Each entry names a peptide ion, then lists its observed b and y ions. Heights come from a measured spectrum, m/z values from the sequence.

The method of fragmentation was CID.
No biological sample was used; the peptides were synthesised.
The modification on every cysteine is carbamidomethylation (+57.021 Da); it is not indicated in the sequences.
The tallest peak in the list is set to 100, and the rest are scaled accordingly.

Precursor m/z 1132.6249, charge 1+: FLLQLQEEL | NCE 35
1001.530 | 100 [b8]
872.472 | 72 [y7]
872.488 | 72 [b7]
743.445 | 32 [b6]
631.330 | 23 [y5]
615.386 | 16 [b5]
759.388 | 12 [y6]
502.302 | 6 [b4]
518.246 | 6 [y4]
390.187 | 3 [y3]
374.244 | 1 [b3]

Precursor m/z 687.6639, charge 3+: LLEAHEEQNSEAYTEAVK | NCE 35
781.409 | 100 [y7]
640.791 | 81 [b11^2+]
676.310 | 78 [b12^2+]
710.372 | 75 [y6]
910.452 | 44 [y8]
576.270 | 40 [b10^2+]
917.908 | 33 [y16^2+]
547.309 | 32 [y5]
532.754 | 22 [b9^2+]
950.458 | 17 [b8]
757.842 | 15 [b13^2+]
997.484 | 14 [y9]
808.365 | 9 [b14^2+]
620.296 | 9 [y11^2+]
749.339 | 9 [y13^2+]
1064.501 | 9 [b9]
446.261 | 7 [y4]
475.733 | 6 [b8^2+]
822.399 | 6 [b7]
1111.527 | 5 [y10]
499.245 | 4 [y9^2+]
227.175 | 4 [b2]
1151.533 | 3 [b10]
872.887 | 3 [b15^2+]
564.314 | 3 [b5]
317.218 | 2 [y3]
974.450 | 2 [y17^2+]
693.357 | 2 [b6]
817.868 | 1 [y14^2+]
355.690 | 1 [y6^2+]
853.387 | 1 [y15^2+]
356.218 | 1 [b3]
246.181 | 1 [y2]
1280.575 | 1 [b11]
411.703 | 1 [b7^2+]
391.208 | 1 [y7^2+]
455.729 | 1 [y8^2+]
1239.585 | 1 [y11]
427.255 | 1 [b4]
1351.612 | 1 [b12]
1514.676 | 1 [b13]
274.158 | 1 [y5^2+]
282.661 | 1 [b5^2+]
223.634 | 1 [y4^2+]

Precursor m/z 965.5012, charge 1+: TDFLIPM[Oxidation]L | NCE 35
376.190 | 100 [y3]
590.318 | 11 [b5]
834.407 | 4 [b7]
477.234 | 3 [b4]
489.274 | 3 [y4]
749.427 | 1 [y6]
364.150 | 1 [b3]
279.137 | 1 [y2]
687.371 | 1 [b6]
602.358 | 1 [y5]
864.454 | 1 [y7]

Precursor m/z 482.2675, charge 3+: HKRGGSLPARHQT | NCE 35
355.191 | 100 [y6^2+]
368.714 | 98 [b7^2+]
709.374 | 84 [y6]
599.339 | 83 [b11^2+]
654.368 | 45 [y12^2+]
530.810 | 35 [b10^2+]
736.421 | 33 [b7]
612.321 | 30 [y5]
663.369 | 30 [b12^2+]
452.759 | 14 [b9^2+]
411.733 | 13 [y7^2+]
312.172 | 13 [b6^2+]
590.321 | 12 [y11^2+]
385.183 | 11 [y3]
512.270 | 10 [y10^2+]
417.241 | 7 [b8^2+]
248.124 | 6 [y2]
271.146 | 5 [y4^2+]
536.305 | 4 [b5]
904.511 | 3 [b9]
240.146 | 3 [b4^2+]
211.635 | 2 [b3^2+]
483.759 | 1 [y9^2+]

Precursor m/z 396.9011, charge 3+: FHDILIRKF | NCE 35
521.314 | 100 [y8^2+]
452.784 | 58 [y7^2+]
285.135 | 41 [b2]
563.366 | 22 [y4]
512.309 | 19 [b8^2+]
166.086 | 17 [y1]
513.246 | 15 [b4]
338.729 | 8 [y5^2+]
676.450 | 8 [y5]
450.282 | 8 [y3]
626.330 | 8 [b5]
448.261 | 7 [b7^2+]
257.126 | 7 [b4^2+]
282.187 | 5 [y4^2+]
739.414 | 3 [b6]
313.668 | 3 [b5^2+]
294.181 | 2 [y2]
789.535 | 2 [y6]
400.162 | 2 [b3]
370.211 | 1 [b6^2+]
895.515 | 1 [b7]
904.561 | 1 [y7]
143.071 | 1 [b2^2+]

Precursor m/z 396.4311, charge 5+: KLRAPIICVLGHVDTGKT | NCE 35
407.922 | 100 [b11^3+]
526.326 | 59 [b9^2+]
513.783 | 38 [y10^2+]
340.234 | 26 [b6^2+]
318.197 | 24 [b8^3+]
309.835 | 18 [y9^3+]
379.196 | 14 [y7^2+]
351.220 | 8 [b9^3+]
593.798 | 7 [y11^2+]
133.434 | 3 [b3^3+]
679.461 | 3 [b6]
521.257 | 2 [y5]
620.325 | 2 [y6]
620.361 | 2 [b17^3+]
524.973 | 2 [b14^3+]
469.325 | 2 [b4]
433.896 | 1 [y12^3+]
283.692 | 1 [b5^2+]
120.066 | 1 [y1]
305.182 | 1 [y3]
503.941 | 1 [y14^3+]
261.132 | 1 [y5^2+]
566.377 | 1 [b5]
264.853 | 1 [b7^3+]
577.663 | 1 [b16^3+]
248.160 | 1 [y2]
253.133 | 1 [y7^3+]
227.159 | 1 [b6^3+]
242.186 | 1 [b2]
471.590 | 1 [y13^3+]
453.608 | 1 [b12^3+]
272.140 | 1 [y8^3+]
558.656 | 1 [b15^3+]
814.405 | 1 [y8]
486.631 | 1 [b13^3+]
235.166 | 1 [b4^2+]
650.340 | 1 [y12^2+]
398.287 | 1 [b3]
157.113 | 1 [b4^3+]
396.776 | 1 [b7^2+]
153.095 | 1 [y3^2+]
579.654 | 1 [y16^3+]
189.464 | 1 [b5^3+]
611.379 | 1 [b11^2+]
121.597 | 1 [b2^2+]
757.384 | 1 [y7]
792.545 | 1 [b7]
617.349 | 1 [y17^3+]
837.480 | 1 [b15^2+]
1051.645 | 1 [b9]
755.408 | 1 [y14^2+]
786.956 | 1 [b14^2+]

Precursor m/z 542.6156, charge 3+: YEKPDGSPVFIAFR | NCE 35
653.377 | 100 [y5]
425.253 | 94 [y7^2+]
393.224 | 59 [y3]
506.309 | 51 [y4]
487.235 | 43 [b9^2+]
777.341 | 39 [b7]
327.192 | 32 [y5^2+]
617.311 | 27 [b11^2+]
437.701 | 24 [b8^2+]
973.463 | 21 [b9]
322.187 | 20 [y2]
560.769 | 17 [b10^2+]
603.319 | 11 [y11^2+]
752.445 | 11 [y6]
667.367 | 9 [y12^2+]
849.498 | 7 [y7]
389.174 | 7 [b7^2+]
421.208 | 7 [b3]
293.113 | 6 [b2]
652.830 | 4 [b12^2+]
1120.531 | 4 [b10]
253.658 | 3 [y4^2+]
197.116 | 2 [y3^2+]
690.309 | 2 [b6]
633.288 | 1 [b5]
731.888 | 1 [y13^2+]
993.552 | 1 [y9]
726.364 | 1 [b13^2+]
468.769 | 1 [y8^2+]
175.119 | 1 [y1]
497.279 | 1 [y9^2+]
317.148 | 1 [b5^2+]
345.658 | 1 [b6^2+]
518.261 | 1 [b4]
874.394 | 1 [b8]
1108.579 | 1 [y10]
259.634 | 1 [b4^2+]
936.530 | 1 [y8]
1233.615 | 1 [b11]
211.108 | 1 [b3^2+]

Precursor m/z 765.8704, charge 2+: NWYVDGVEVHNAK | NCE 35
968.480 | 100 [y9]
853.453 | 93 [y8]
1067.548 | 89 [y10]
1230.611 | 78 [y11]
464.193 | 66 [b3]
697.363 | 61 [y6]
615.809 | 59 [y11^2+]
708.849 | 46 [y12^2+]
735.310 | 45 [b6]
301.130 | 39 [b2]
469.252 | 33 [y4]
1384.628 | 24 [b12]
568.320 | 24 [y5]
834.378 | 23 [b7]
678.288 | 21 [b5]
563.261 | 20 [b4]
1199.548 | 18 [b10]
796.431 | 13 [y7]
1062.489 | 12 [b9]
963.421 | 12 [b8]
484.743 | 10 [y9^2+]
332.193 | 9 [y3]
657.299 | 8 [b11^2+]
1313.591 | 7 [b11]
600.278 | 7 [b10^2+]
534.278 | 7 [y10^2+]
427.230 | 5 [y8^2+]
349.185 | 2 [y6^2+]

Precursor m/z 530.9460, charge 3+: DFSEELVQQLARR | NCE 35
664.868 | 100 [y11^2+]
263.103 | 9 [b2]
556.830 | 8 [y9^2+]
621.352 | 6 [y10^2+]
492.309 | 5 [y8^2+]
435.767 | 3 [y7^2+]
386.233 | 1 [y6^2+]
175.119 | 1 [y1]
350.135 | 1 [b3]
479.177 | 1 [b4]
721.304 | 1 [b6]
322.204 | 1 [y5^2+]
608.220 | 1 [b5]
515.341 | 1 [y4]
738.402 | 1 [y12^2+]
820.372 | 1 [b7]
201.632 | 1 [y3^2+]
258.174 | 1 [y4^2+]
708.859 | 1 [b12^2+]
948.431 | 1 [b8]
331.220 | 1 [y2]
771.458 | 1 [y6]
1189.573 | 1 [b10]
643.400 | 1 [y5]
1260.611 | 1 [b11]
166.114 | 1 [y2^2+]
1076.490 | 1 [b9]

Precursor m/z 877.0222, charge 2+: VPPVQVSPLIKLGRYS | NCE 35
827.488 | 100 [y15^2+]
1133.668 | 20 [y10]
1556.916 | 16 [y14]
778.962 | 14 [y14^2+]
1046.636 | 13 [y9]
1232.736 | 10 [y11]
723.415 | 7 [y6]
824.501 | 7 [b15^2+]
521.308 | 6 [b5]
1360.795 | 6 [y12]
620.377 | 6 [b6]
707.409 | 5 [b7]
1030.630 | 4 [b10]
482.236 | 4 [y4]
595.320 | 4 [y5]
1271.809 | 3 [b12]
836.499 | 3 [y7]
680.901 | 2 [y12^2+]
1459.863 | 2 [y13]
1158.724 | 2 [b11]
730.435 | 2 [y13^2+]
804.461 | 2 [b8]
393.250 | 2 [b4]
294.181 | 1 [b3]
917.545 | 1 [b9]
425.214 | 1 [y3]
949.583 | 1 [y8]
475.295 | 1 [y8^2+]
1328.830 | 1 [b13]
567.338 | 1 [y10^2+]
636.408 | 1 [b12^2+]
269.113 | 1 [y2]
1653.969 | 1 [y15]